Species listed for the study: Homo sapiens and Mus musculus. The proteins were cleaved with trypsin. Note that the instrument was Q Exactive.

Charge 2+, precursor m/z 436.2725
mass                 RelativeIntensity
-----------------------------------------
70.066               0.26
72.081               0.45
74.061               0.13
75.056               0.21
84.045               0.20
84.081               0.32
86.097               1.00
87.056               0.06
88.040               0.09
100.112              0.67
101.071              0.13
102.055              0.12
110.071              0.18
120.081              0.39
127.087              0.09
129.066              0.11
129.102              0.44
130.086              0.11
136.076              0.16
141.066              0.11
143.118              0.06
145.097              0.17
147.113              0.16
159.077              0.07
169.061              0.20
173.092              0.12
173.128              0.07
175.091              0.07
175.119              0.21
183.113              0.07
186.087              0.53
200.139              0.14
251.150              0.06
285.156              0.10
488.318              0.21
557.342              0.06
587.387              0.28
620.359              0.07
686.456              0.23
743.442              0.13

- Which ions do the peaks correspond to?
  y1 +R at 175.119, y4 +SLI at 488.318, y5 +V at 587.387, y6 +V at 686.456, b2 +GQ at 186.087, b3 +V at 285.156, b2-NH3 at 169.061, Imm-V at 72.081, Imm-Q-NH3 at 84.045, Imm-L/I at 86.097, Imm-Q at 101.071

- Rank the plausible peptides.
  GQVVSLIR
Chance of being right: 99%